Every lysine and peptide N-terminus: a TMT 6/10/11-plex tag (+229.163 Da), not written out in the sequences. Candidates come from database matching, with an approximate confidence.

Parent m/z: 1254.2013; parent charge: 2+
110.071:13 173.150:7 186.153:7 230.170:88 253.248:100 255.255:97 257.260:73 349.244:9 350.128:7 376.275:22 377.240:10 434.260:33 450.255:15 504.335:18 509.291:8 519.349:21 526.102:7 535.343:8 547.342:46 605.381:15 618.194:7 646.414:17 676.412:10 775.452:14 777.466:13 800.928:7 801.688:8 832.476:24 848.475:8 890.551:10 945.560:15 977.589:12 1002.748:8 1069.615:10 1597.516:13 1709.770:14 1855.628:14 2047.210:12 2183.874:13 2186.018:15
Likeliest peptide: FGIVEGLM(+15.99)STIHSITATQK [0.80] / FGIVEGLM(+15.99)TTVHSITATQK [0.05]
The evidence is split between these peptides.
Observed mass: 2506.388 Da
Peak assignments (first sequence):
- 110.07: immonium H
- 230.17: intact tag
- 349.24: a1
- 376.28: y1
- 377.24: b1
- 434.26: b2
- 504.34: y2
- 519.35: a3
- 547.34: b3
- 605.38: y3
- 646.41: b4
- 676.41: y4
- 775.45: b5
- 777.47: y5
- 832.48: b6
- 890.55: y6
- 945.56: b7
- 977.59: y7

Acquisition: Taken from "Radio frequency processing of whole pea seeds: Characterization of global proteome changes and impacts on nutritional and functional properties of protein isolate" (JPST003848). The sample analysed here came from Lathyrus oleraceus subsp. oleraceus. The sample: material: seed protein isolate. The protein sample was treated with trypsin for digestion. What were the spectra measured on? Q Exactive.